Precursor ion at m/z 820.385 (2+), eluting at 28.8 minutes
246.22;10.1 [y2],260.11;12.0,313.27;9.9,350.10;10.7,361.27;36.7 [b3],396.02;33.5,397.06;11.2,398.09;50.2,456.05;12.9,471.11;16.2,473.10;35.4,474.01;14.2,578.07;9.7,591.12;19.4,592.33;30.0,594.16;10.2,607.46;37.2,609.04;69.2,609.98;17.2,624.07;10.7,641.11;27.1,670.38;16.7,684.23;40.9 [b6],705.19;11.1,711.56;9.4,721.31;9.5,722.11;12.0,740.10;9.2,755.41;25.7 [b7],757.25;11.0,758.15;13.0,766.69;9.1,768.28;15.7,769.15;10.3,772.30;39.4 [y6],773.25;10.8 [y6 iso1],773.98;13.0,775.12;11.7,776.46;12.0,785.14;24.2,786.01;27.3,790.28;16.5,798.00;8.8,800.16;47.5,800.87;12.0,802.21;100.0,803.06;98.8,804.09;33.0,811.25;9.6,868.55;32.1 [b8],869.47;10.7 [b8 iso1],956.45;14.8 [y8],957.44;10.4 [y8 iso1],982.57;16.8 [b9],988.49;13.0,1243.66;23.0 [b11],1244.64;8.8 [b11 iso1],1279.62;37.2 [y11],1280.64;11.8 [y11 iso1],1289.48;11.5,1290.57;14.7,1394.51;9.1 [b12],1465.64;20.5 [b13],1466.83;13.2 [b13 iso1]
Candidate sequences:
#1 RGFPPEAINNFC[+47.9847]AR (confidence 0.90)
Modifications: trioxidation on C12
Formula: C70H106N22O22S
Explained intensity: 27%
Bond coverage: 8 of 13
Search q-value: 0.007
Taxon: Homo sapiens
Measured neutral mass: 1638.755 Da
Order not fixed by the main ion series: R1-F3, P4-E6, N10-F11

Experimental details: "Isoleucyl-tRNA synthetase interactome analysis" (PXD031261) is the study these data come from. Organism of origin: Homo sapiens. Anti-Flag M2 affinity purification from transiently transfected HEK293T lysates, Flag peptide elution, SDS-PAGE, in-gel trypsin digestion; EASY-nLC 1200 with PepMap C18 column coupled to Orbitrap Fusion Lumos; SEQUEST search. Recorded for this sample: strain: HEK293T; material: cells; extract: anti-Flag affinity purification eluate, in-gel tryptic digest. Digestion of the proteins employed trypsin. Precursors were fragmented using CID; instrument: Orbitrap Fusion Lumos. Low-resolution MS/MS; allow 0.5 m/z on fragment masses.